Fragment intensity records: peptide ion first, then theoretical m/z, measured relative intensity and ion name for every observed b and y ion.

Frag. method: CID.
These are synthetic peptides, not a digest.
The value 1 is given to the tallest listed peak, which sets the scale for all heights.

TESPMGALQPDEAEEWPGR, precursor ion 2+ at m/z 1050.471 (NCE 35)
(1185.517,1.000) y10
(891.909,0.480) y16++
(915.424,0.400) b9
(935.425,0.360) y17++
(1313.576,0.190) y11
(787.365,0.120) b8
(1426.660,0.120) y12
(329.193,0.110) y3
(515.273,0.110) y4
(1771.748,0.100) b16
(844.395,0.060) y7
(644.315,0.050) y5
(674.281,0.050) b7
(773.358,0.050) y6
(973.437,0.050) y8
(1554.718,0.050) y14
(1585.669,0.050) b15
(657.291,0.030) y11++
(546.223,0.020) b5
(1088.464,0.020) y9
(1127.504,0.020) b11
(1256.546,0.020) b12
(1327.583,0.020) b13
(1456.626,0.020) b14
(1497.697,0.020) y13
(603.244,0.010) b6

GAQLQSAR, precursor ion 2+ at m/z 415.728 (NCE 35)
(246.156,1.000) y2
(387.217,0.410) y7++
(175.119,0.400) y1
(370.208,0.060) b4
(585.299,0.040) b6
(351.698,0.020) y6++
(656.336,0.020) b7
(129.066,0.010) b2
(257.124,0.010) b3

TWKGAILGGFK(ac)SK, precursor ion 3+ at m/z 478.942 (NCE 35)
(665.362,1.000) y6
(333.184,0.560) y6++
(657.372,0.490) b6
(385.732,0.450) b7++
(389.727,0.390) y7++
(608.340,0.380) y5
(414.242,0.300) b8++
(770.456,0.260) b7
(404.250,0.170) y3
(551.319,0.150) y4
(574.345,0.150) y11++
(416.229,0.140) b3
(304.674,0.130) y5++
(473.251,0.130) b4
(442.753,0.120) b9++
(644.856,0.100) b12++
(276.163,0.090) y4++
(329.190,0.070) b6++
(667.385,0.070) y12++
(234.145,0.060) y2
(288.134,0.060) b2
(516.287,0.060) b10++
(778.446,0.060) y7
(827.477,0.060) b8
(446.269,0.050) y8++
(601.340,0.050) b11++
(544.288,0.040) b5
(884.499,0.020) b9

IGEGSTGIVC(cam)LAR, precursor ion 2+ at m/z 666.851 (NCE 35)
(618.339,1.000) y5
(788.445,0.880) y7
(519.271,0.700) y4
(889.492,0.580) y8
(1033.546,0.380) y10
(731.423,0.270) y6
(610.309,0.260) y12++
(976.524,0.200) y9
(581.798,0.170) y11++
(814.430,0.150) b9
(715.362,0.140) b8
(359.240,0.100) y3
(246.156,0.090) y2
(357.177,0.080) b4
(300.155,0.070) b3
(545.257,0.060) b6
(1158.582,0.060) b12
(1219.610,0.060) y12
(974.461,0.050) b10
(1087.545,0.050) b11
(444.209,0.040) b5
(517.277,0.040) y10++
(602.278,0.040) b7
(1162.589,0.040) y11
(445.250,0.020) y8++

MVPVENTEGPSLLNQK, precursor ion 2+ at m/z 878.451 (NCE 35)
(763.396,1.000) y14++
(856.489,0.100) y8
(799.467,0.040) y7
(1200.622,0.040) y11
(502.298,0.030) y4
(985.531,0.030) y9
(1329.664,0.030) y12
(1367.688,0.030) b13
(1525.786,0.030) y14
(389.214,0.020) y3
(670.323,0.020) b6
(900.413,0.020) b8
(957.435,0.020) b9
(1086.579,0.020) y10
(1254.604,0.020) b12
(771.371,0.010) b7

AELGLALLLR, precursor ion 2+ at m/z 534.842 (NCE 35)
(585.408,1.000) y5
(755.514,0.840) y7
(868.598,0.733) y8
(514.371,0.720) y4
(434.803,0.560) y8++
(401.287,0.533) y3
(484.277,0.520) b5
(288.203,0.507) y2
(781.482,0.467) b8
(555.314,0.373) b6
(668.398,0.373) b7
(201.087,0.293) b2
(698.492,0.253) y6
(175.119,0.240) y1
(314.171,0.240) b3
(894.566,0.200) b9
(371.193,0.133) b4
(499.324,0.120) y9++
(349.750,0.027) y6++

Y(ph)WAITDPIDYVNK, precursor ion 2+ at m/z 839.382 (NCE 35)
(830.312,1.000) b6
(1064.526,0.700) y9
(501.153,0.460) b3
(963.478,0.300) y8
(430.116,0.290) b2
(848.451,0.280) y7
(1177.610,0.270) y10
(1248.647,0.270) y11
(614.237,0.180) b4
(715.285,0.120) b5
(638.314,0.100) y5
(717.867,0.090) y12++
(1417.608,0.090) b11
(523.287,0.080) y4
(1155.476,0.060) b9
(360.224,0.050) y3
(1040.449,0.050) b8
(261.156,0.040) y2
(1318.539,0.040) b10
(589.309,0.030) y10++
(624.827,0.030) y11++
(751.398,0.030) y6
(1531.651,0.030) b12
(927.365,0.020) b7
(482.243,0.010) y8++
(532.767,0.010) y9++
(1434.726,0.010) y12